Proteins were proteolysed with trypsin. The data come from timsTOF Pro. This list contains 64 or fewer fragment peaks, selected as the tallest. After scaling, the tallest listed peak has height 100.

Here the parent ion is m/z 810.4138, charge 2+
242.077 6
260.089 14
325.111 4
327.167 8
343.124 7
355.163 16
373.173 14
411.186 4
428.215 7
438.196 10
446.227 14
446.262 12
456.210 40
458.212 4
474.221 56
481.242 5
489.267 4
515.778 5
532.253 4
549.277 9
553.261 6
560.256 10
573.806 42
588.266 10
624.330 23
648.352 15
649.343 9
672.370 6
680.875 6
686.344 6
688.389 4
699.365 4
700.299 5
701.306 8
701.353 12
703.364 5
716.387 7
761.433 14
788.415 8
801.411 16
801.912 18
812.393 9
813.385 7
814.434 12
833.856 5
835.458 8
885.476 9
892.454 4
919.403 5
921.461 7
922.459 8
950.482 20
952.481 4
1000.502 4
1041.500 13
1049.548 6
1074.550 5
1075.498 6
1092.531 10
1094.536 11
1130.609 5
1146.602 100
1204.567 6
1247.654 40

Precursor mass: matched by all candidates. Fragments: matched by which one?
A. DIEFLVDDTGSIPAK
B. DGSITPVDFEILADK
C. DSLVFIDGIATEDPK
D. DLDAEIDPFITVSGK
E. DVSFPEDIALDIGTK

B = DGSITPVDFEILADK. b and y ion matches: 1 for A, 13 for B, 0 for C, 0 for D and 2 for E.

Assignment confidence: 0.99
Ion assignments:
| m/z | ion |
|---|---|
| 446.262 | y4 |
| 688.389 | y6 +EI |
| 835.458 | y7 +F |
| 950.482 | y8 +D |
| 1049.548 | y9 +V |
| 1146.602 | y10 +P |
| 573.806 | y10^2 |
| 1247.654 | y11 +T |
| 624.330 | y11^2 |
| 680.875 | y12^2 +I |
| 260.089 | b3 +DGS |
| 373.173 | b4 +I |
| 474.221 | b5 +T |
| 242.077 | b3-H2O |
| 355.163 | b4-H2O |
| 456.210 | b5-H2O |
| 553.261 | b6-H2O |
| 446.227 | a5 |
| 801.411 | parent-H2O^2 |
| 588.266 | internal-PVDFE |
| 701.353 | internal-PVDFEI |
| 801.912 | parent-H2O^2+i |